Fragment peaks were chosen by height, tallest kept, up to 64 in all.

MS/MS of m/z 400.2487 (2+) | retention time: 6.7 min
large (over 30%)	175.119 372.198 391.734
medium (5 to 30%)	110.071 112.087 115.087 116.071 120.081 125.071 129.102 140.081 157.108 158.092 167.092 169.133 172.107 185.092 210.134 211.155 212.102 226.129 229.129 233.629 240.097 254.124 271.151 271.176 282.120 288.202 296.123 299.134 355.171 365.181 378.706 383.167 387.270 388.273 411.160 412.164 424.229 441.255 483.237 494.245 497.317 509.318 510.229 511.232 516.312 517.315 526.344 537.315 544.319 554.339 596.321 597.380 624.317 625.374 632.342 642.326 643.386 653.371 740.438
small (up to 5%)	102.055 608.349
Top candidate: RVANIAR (confidence 70%) / RVGGALAR (confidence 30%)
Another sequence also explains some of the peaks.
Measured neutral mass: 798.483 Da
Peaks accounted for (top candidate): y1 = 175.119 | y5 = 544.319 | y6 = 643.386 | b4 = 441.255 | b5 = 554.339 | b6 = 625.374 | y1-H2O = 157.108 | y1-NH3 = 158.092 | y2-NH3 = 229.129 | b4-NH3 = 424.229 | b5-NH3 = 537.315 | b6-NH3 = 608.349 | a5 = 526.344 | a6 = 597.380 | parent-NH3++ = 391.734 | immonium R-NH3 = 112.087

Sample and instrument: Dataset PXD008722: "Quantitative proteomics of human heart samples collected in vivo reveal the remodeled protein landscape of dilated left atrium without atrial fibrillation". Species sampled: Homo sapiens. Conditions of this sample: material: right atrium biopsy; clinical group: mitral valve regurgitation; fraction: 11. Proteolysis: trypsin. Acquisition: HCD on Q Exactive.